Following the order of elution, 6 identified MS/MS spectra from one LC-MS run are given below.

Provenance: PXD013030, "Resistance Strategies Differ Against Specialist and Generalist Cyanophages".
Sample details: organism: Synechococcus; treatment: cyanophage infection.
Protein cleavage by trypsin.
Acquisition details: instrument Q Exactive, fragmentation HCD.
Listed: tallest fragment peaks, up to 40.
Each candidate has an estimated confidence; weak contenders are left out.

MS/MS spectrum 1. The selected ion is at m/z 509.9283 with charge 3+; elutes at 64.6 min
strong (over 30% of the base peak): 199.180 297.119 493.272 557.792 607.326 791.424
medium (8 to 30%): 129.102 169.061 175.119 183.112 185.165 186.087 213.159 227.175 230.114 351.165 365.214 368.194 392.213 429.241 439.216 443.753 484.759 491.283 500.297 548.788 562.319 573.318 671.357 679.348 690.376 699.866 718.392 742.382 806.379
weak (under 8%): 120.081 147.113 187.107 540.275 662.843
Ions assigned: y1 at 175.12, y5 at 573.32, y6^2+ at 365.21, y7^2+ at 429.24, y8^2+ at 493.27, y9^2+ at 557.79, y10^2+ at 607.33, y11^2+ at 671.36, y12^2+ at 699.87, y8-NH3^2+ at 484.76, y9-H2O^2+ at 548.79, y11-NH3^2+ at 662.84, b2-H2O at 169.06, b3-H2O at 297.12, int GQ at 186.09
Plausible peptides:
1. EGQVEQQRPGLMR (secure, 99%)
Cleavages seen: 9 of 12
Stretches of unproven order: P9-M12

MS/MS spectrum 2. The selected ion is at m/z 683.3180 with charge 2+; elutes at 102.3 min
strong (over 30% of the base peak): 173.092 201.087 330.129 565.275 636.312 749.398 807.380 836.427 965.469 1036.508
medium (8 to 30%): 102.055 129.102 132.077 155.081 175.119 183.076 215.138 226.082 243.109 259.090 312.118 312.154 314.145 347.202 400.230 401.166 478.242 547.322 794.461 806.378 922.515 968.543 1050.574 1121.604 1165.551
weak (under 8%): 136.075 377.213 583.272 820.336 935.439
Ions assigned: y1 at 175.12, y3 at 347.20, y4 at 478.24, y5 at 565.28, y6 at 636.31, y7 at 749.40, y8 at 836.43, y9 at 965.47, y10 at 1036.51, y11 at 1165.55, b2 at 201.09, b3 at 330.13, b4 at 401.17, b2-H2O at 183.08, b3-H2O at 312.12, a2 at 173.09, int EE at 259.09, imm. E at 102.06
Plausible peptides:
1. AEEAESLASMTAR (secure, 99%)
Cleavages seen: 10 of 12
Stretches of unproven order: A1-E2, T11-A12

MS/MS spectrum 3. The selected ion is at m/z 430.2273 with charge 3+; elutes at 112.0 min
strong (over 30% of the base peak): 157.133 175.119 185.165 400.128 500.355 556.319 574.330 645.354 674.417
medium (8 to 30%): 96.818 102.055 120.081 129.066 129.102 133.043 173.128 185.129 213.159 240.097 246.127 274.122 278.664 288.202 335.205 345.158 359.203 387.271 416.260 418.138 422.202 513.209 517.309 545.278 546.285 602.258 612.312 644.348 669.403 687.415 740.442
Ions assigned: y1 at 175.12, y2 at 288.20, y3 at 416.26, y4 at 517.31, y5 at 574.33, y6 at 687.42, b3 at 418.14, b5 at 602.26, y5-H2O at 556.32, y5-H2O^2+ at 278.66, y6-H2O at 669.40, y6-H2O^2+ at 335.21, y7-H2O at 740.44, b2-H2O at 240.10, b3-H2O at 400.13, b4-H2O at 513.21, a1 at 102.06, int LA-CO at 157.13, int LA at 185.13, int C(+57.02)L-CO at 246.13, int C(+57.02)L at 274.12, int C(+57.02)LA at 345.16, imm. C(cam) at 133.04
Plausible peptides:
1. EQC(+57.02)LALGTQLR (secure, 99%)
Cleavages seen: 7 of 10
Stretches of unproven order: E1-C3, L4-A5

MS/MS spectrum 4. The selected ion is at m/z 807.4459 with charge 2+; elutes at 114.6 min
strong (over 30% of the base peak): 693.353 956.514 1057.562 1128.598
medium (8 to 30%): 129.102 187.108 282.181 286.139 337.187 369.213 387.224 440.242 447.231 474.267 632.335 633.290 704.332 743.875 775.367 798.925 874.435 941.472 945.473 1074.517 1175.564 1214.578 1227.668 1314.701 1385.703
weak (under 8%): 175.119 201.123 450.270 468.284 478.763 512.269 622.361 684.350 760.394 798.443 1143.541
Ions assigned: y1 at 175.12, y4 at 474.27, y6 at 632.34, y7 at 760.39, y9 at 956.51, y9^2+ at 478.76, y10 at 1057.56, y11 at 1128.60, y12 at 1227.67, y13 at 1314.70, b2 at 187.11, b4 at 387.22, b3-H2O at 282.18, b4-H2O at 369.21, b5-H2O at 468.28, precursor-H2O^2+ at 798.44, precursor-NH3^2+ at 798.93, int SL at 201.12
Plausible peptides:
1. VSLSVATPVQSAPTTR (secure, 99%)
Cleavages seen: 10 of 15
Stretches of unproven order: V1-S2, P8-V9, S11-A12, P13-T15
Likely co-fragmented peptide: KTPLTEAVAAADSQGR (2+), giving y4 at 447.23, y6 at 633.29, y7 at 704.33, y8 at 775.37, y9 at 874.44, y10 at 945.47, y11 at 1074.52, y12 at 1175.56, y14 at 1385.70

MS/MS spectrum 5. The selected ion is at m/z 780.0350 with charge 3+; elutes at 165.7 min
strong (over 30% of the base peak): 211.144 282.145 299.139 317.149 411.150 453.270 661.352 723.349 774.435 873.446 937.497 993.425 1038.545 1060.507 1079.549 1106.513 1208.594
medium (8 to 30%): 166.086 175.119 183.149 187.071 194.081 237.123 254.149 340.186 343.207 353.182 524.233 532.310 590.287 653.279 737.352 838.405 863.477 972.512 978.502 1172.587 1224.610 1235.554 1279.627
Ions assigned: y5 at 532.31, y6 at 661.35, y7 at 774.44, y8 at 937.50, y9 at 1038.55, y11 at 1224.61, y20^3+ at 737.35, b4-NH3 at 411.15, b5-NH3 at 524.23, b6-NH3 at 653.28
Plausible peptides:
1. QPSDLEVDETGETYLENASLK (probable, 90%)
Cleavages seen: 7 of 20
Stretches of unproven order: P2-T10, G11-E12, N17-K21

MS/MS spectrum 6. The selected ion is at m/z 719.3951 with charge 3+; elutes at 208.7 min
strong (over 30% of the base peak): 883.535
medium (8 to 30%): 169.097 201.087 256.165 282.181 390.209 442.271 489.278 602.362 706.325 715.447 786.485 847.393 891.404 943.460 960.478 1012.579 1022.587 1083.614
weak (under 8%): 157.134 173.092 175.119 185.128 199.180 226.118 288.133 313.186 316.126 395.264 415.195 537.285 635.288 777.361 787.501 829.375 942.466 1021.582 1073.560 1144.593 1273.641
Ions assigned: y1 at 175.12, y3 at 390.21, y4 at 489.28, y5 at 602.36, y6 at 715.45, y7 at 786.49, y8 at 883.54, y8^2+ at 442.27, y9 at 1012.58, y10 at 1083.61, b2 at 185.13, b3 at 313.19, b8 at 847.39, b9 at 960.48, b10 at 1073.56, b11 at 1144.59, b12 at 1273.64, b9-H2O at 942.47, b9-NH3 at 943.46, a2 at 157.13, int PA at 169.10, int AE-CO at 173.09, int AE at 201.09, int PAL at 282.18, int PALL at 395.26
Plausible peptides:
1. LAQFGQDSLLAEPALLVSQR (secure, 99%)
Cleavages seen: 13 of 19
Stretches of unproven order: L1-A2, F4-S8, S18-Q19